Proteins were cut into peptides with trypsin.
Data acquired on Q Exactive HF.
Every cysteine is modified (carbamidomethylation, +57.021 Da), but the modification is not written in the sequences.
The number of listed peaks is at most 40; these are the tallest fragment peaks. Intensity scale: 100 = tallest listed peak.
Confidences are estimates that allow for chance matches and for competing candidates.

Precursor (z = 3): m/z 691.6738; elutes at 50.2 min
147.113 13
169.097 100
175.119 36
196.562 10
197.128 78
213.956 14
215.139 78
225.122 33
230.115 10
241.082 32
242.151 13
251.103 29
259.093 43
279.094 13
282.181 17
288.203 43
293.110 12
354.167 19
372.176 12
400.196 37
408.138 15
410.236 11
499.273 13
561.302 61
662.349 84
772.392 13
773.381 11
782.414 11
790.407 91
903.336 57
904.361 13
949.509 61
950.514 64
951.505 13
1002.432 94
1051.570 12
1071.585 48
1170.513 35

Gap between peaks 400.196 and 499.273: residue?
Here the gap is 99.077, a match for valine (V) with its residue mass of 99.068.

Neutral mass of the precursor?
By the relation M = (m/z − 1.00728) × 3, M is 2072.000 Da.

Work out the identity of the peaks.
| m/z | ion |
|---|---|
| 169.097 | PA internal |
| 175.119 | y1 |
| 197.128 | VP internal |
| 230.115 | QT internal |
| 242.151 | IQ internal |
| 282.181 | PAI internal |
| 288.203 | y2 |
| 400.196 | b3 |
| 499.273 | b4 |
| 561.302 | y5 |
| 662.349 | y6 |
| 772.392 | y7-H2O |
| 773.381 | y7-NH3 |
| 790.407 | y7 |
| 1002.432 | b8 |
| 1071.585 | y10 |
| 1170.513 | b10 |

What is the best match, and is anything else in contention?
VYHVCDEVPAIQTGSEIR
Estimated probability: 0.99
Lower-ranked matches: none

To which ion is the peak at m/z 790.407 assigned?
m/z 790.407 represents y7, namely the last 7 residues (QTGSEIR), charge 1+.

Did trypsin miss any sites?
None.

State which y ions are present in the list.
y1, y2, y5, y6, y7 and y10.

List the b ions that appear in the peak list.
b3, b4, b8 and b10.